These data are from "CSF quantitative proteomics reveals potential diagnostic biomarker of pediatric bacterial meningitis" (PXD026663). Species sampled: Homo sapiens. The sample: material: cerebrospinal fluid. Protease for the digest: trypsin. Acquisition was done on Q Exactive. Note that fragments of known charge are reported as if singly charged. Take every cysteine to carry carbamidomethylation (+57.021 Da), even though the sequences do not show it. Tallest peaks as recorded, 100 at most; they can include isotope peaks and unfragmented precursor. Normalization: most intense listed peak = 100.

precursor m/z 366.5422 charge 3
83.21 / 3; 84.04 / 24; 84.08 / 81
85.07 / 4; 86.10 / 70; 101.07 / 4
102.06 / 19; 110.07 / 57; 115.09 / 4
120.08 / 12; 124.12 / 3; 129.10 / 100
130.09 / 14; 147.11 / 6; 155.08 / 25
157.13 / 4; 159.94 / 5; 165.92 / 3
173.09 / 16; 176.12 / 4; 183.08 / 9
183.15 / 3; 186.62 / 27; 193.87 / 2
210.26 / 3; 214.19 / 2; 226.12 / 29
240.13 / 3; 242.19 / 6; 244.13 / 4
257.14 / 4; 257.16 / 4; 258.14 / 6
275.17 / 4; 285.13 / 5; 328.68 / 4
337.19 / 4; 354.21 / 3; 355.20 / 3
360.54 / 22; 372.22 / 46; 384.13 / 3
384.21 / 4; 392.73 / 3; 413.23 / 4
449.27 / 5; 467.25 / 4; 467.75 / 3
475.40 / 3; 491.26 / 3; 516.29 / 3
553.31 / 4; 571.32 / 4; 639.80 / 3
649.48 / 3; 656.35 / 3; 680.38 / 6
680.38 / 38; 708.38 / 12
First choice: EALKFHPQK
Chance of being right: 0.99
Formula: C51H80N14O13
Monoisotopic mass: 1096.6029 Da
Mass error: +1.7 ppm
Intensity explained: 82%
Backbone bonds with an ion: 6 of 8
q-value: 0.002
Protein match: Beta-1,4-glucuronyltransferase 1 (B4GAT1, O43505)
Precursor neutral mass: 1096.605 Da
Residues the ladder does not order: E1-A2, F5-H6
Ions assigned:
m/z 129.10: y1-18
m/z 84.08: Imm-K-17
m/z 86.10: Imm-L/I
m/z 110.07: Imm-H
m/z 372.22: y3
m/z 226.12: internal PQ
m/z 186.62: y3^2+
m/z 84.04: Imm-E-18
m/z 360.54: precursor-18^3+
m/z 102.06: a1
m/z 173.09: a2
m/z 130.09: y1-17
m/z 708.38: b6-18
m/z 120.08: Imm-F
m/z 183.08: b2-18
m/z 147.11: y1
m/z 258.14: y2-17
m/z 242.19: internal LK
m/z 449.27: y7^2+
m/z 285.13: internal FH
m/z 257.16: y2-18
m/z 571.32: b5-18
m/z 101.07: Imm-Q
m/z 257.14: internal FH-28
m/z 413.23: internal KFH
m/z 384.21: y6-17^2+
m/z 275.17: y2
m/z 328.68: y5^2+
m/z 467.25: b8-18^2+
m/z 467.75: b8-17^2+
m/z 656.35: y5
m/z 354.21: y3-18
m/z 355.20: y3-17
m/z 392.73: y6^2+
m/z 214.19: internal LK-28